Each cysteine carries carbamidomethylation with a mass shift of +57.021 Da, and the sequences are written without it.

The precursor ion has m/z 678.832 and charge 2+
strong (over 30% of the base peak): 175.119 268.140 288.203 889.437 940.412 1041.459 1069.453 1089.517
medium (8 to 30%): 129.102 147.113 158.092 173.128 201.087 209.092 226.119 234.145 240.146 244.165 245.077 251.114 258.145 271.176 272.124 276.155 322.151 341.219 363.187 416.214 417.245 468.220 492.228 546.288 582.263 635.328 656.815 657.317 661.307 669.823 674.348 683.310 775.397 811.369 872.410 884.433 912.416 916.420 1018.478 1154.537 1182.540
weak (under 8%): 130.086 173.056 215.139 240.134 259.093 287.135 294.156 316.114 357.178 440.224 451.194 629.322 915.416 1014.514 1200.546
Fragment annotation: 288.203 (y2) | 175.119 (y1) | 1069.453 (b9) | 1089.517 (y9) | 268.140 (b2) | 940.412 (b8) | 1041.459 (a9) | 889.437 (y7) | 417.245 (y3) | 322.151 (b3-NH3) | 546.288 (y4) | 468.220 (b4) | 775.397 (y6) | 669.823 (parent-H2O++) | 657.317 (y5-NH3) | 811.369 (b7) | 674.348 (y5) | 158.092 (y1-NH3) | 872.410 (y7-NH3) | 251.114 (b2-NH3) | 1182.540 (b10) | 912.416 (a8) | 271.176 (y2-NH3) | 582.263 (b5) | 201.087 (int. AE) | 1154.537 (a10) | 1018.478 (y8) | 240.146 (a2) | 683.310 (b6) | 440.224 (a4) | 259.093 (int. EE) | 451.194 (b4-NH3)
Top candidate: (-17.03)-QRAENTQEELR
Match confidence: secure
Competing matches: n/a
Molecular formula: C54H89N19O22
Calculated monoisotopic mass: 1355.6430 Da
Cleavages seen: 9 of 10
Protein's organism: Homo sapiens
Measured neutral mass: 1355.649 Da
Order not shown by the fragments: Q1-R2

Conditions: In terms of species, the sample is from Homo sapiens. The sample: clinical group: histologically normal; time: adult; material: CD4+ T cells; extract: basic reversed-phase peptide fractionation; method: basic reversed-phase fractionation, LTQ Orbitrap Elite; fraction: 13. The protease here was trypsin. Fragmentation: HCD.